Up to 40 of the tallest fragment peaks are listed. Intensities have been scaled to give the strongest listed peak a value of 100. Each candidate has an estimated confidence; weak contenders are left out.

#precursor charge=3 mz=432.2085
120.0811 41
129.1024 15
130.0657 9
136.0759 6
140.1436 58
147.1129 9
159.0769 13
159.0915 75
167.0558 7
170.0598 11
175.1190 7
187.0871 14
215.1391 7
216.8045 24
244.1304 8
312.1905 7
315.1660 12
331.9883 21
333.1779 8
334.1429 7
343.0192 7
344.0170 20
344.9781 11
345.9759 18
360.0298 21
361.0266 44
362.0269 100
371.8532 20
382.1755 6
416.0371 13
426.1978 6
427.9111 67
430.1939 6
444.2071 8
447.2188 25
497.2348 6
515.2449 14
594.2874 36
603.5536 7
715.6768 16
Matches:
1) KDAEAWFNE(+57.02)K, highly likely
Chemical formula: C58H83N15O19; Precursor mass error: +3.6 ppm; Intensity explained: 33%; Bonds covered: 8 of 9; Order not shown by the fragments: K1-D2
Ions assigned: 147.1129: y1; 333.1779: y2; 447.2188: y3; 594.2874: y4; 244.1304: b2; 315.1660: b3; 444.2071: b4; 515.2449: b5; 129.1024: y1-H2O; 430.1939: y3-NH3; 382.1755: y5-NH3²⁺; 497.2348: b5-H2O; 120.0811: imm F; 159.0915: imm W

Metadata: The origin of the sample is Homo sapiens. The sample was digested using trypsin. Fragmentation was carried out by HCD, with Q Exactive as the instrument.